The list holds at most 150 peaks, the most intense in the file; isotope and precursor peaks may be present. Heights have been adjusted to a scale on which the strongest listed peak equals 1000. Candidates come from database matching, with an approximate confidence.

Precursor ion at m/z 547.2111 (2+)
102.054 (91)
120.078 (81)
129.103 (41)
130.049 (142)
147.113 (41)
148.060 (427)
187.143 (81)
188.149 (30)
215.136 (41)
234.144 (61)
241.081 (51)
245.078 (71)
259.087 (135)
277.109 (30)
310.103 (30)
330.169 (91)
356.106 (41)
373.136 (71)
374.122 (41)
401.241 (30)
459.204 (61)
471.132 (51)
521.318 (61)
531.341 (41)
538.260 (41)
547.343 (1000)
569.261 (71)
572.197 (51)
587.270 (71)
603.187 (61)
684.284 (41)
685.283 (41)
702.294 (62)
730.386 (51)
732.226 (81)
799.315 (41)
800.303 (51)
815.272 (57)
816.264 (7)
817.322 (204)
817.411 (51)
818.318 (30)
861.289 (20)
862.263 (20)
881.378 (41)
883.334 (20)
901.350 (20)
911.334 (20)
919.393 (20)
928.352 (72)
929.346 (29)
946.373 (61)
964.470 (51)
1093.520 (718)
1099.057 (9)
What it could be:
* TLDEQDDEE (confidence 0.99)
Modified residues: none; Matched intensity: 40%; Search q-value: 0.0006; Precursor neutral mass: 1092.408 Da
Fragment annotation:
mz,ion
102.054,immonium E
130.049,y1-H2O
148.060,y1
187.143,a2
215.136,b2
245.078,int DE
259.087,y2-H2O
277.109,y2
330.169,b3
373.136,int DEQ
374.122,y3-H2O
459.204,b4
569.261,b5-H2O
587.270,b5
684.284,b6-H2O
702.294,b6
799.315,b7-H2O
800.303,b7-NH3
817.322,b7
861.289,y7-H2O
862.263,y7-NH3
928.352,b8-H2O
946.373,b8

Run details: Sample conditions: organism: Schwanniomyces etchellsii; strain: CECT 11406; material: yeast cells. Enzyme used for proteolysis: trypsin. Instrument: TripleTOF 6600+.